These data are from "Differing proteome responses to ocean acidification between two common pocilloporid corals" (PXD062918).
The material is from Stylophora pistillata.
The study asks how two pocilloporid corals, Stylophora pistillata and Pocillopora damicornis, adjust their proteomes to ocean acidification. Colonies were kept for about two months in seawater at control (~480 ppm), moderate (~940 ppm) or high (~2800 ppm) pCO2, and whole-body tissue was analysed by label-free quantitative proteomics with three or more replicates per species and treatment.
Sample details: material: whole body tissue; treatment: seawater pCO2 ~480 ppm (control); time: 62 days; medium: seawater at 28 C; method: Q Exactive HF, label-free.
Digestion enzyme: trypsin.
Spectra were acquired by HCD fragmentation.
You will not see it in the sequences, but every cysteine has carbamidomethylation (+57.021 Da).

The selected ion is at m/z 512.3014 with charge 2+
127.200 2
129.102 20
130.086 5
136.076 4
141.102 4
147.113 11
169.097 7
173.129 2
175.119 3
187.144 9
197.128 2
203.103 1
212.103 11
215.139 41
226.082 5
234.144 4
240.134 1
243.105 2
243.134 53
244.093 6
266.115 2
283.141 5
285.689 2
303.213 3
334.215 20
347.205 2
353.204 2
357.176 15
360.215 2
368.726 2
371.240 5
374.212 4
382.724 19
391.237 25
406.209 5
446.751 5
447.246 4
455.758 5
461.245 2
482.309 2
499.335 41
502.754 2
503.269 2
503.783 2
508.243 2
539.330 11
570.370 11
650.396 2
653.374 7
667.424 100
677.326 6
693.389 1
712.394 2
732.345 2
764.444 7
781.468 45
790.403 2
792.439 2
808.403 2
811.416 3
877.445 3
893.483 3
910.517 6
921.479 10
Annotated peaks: 147.113 [y1 +K], 303.213 [y2 +R], 499.335 [y4 +PV], 570.370 [y5 +A], 285.689 [y5++], 667.424 [y6 +P], 334.215 [y6++], 781.468 [y7 +N], 391.237 [y7++], 910.517 [y8 +E], 455.758 [y8++], 243.134 [b2 +LE], 357.176 [b3 +N], 129.102 [y1-H2O], 130.086 [y1-NH3], 482.309 [y4-NH3], 650.396 [y6-NH3], 764.444 [y7-NH3], 382.724 [y7-NH3++], 893.483 [y8-NH3], 446.751 [y8-H2O++], 447.246 [y8-NH3++], 508.243 [b5-NH3], 215.139 [a2], 503.783 [precursor-NH3++], 141.102 [internal PA-CO], 169.097 [internal PA], 197.128 [internal PV], 212.103 [internal NP], 226.082 [internal EN-H2O], 244.093 [internal EN], 283.141 [internal NPA]
Putative peptide: LENPAPVRK 0.99
PTMs: none
Share of listed intensity explained: 82%
Bond coverage: 7 of 8
Protein match: 60S ribosomal protein L3 (RPL3, A0A2B4SA54)
Location: 202-210
Organism: Stylophora pistillata
Stretches of unproven order: P6-V7